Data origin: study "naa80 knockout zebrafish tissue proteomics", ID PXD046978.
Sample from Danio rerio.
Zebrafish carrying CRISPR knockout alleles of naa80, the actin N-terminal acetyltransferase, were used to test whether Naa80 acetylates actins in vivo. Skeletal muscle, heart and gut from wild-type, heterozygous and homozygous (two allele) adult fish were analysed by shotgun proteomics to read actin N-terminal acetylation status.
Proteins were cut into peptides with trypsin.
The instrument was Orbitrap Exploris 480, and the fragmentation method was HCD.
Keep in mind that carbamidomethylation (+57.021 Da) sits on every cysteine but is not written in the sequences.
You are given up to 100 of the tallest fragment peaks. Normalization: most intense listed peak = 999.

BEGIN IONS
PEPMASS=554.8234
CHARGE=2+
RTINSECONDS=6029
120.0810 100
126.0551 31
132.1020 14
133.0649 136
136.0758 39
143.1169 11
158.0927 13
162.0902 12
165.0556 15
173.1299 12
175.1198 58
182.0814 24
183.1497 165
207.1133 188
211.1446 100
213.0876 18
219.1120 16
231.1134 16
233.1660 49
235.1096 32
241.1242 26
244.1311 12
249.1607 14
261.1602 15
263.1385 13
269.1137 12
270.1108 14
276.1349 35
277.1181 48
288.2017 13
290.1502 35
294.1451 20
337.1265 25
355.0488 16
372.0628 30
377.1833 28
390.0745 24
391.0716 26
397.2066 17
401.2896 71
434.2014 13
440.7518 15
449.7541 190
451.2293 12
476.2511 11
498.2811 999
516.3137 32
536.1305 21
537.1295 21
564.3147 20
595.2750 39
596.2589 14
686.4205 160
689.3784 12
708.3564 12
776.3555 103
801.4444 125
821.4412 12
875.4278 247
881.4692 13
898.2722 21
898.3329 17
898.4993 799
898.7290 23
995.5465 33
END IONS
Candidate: IPPDGLDILR
Estimated confidence: 99%
Formula: C50H85N13O15 | Calculated monoisotopic mass: 1107.6288 Da | Precursor mass error: +3.1 ppm | Matched intensity: 64% | Cleavages seen: 8 of 9 | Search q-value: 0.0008 | Source protein: Glyoxylate reductase/hydroxypyruvate reductase (grhprb, F1QYH7) | Location: 38-47 | Precursor neutral mass: 1107.632 Da
Fragment matches: 158.0927: y1-NH3, 175.1198: y1, 183.1497: a2, 211.1446: b2, 213.0876: internal-PD, 270.1108: internal-PDG, 288.2017: y2, 401.2896: y3, 440.7518: y8-H2O^2+, 449.7541: y8^2+, 498.2811: y9^2+, 516.3137: y4, 595.2750: internal-PPDGLD, 686.4205: y6, 708.3564: b7, 801.4444: y7, 821.4412: b8, 881.4692: y8-NH3, 898.4993: y8, 995.5465: y9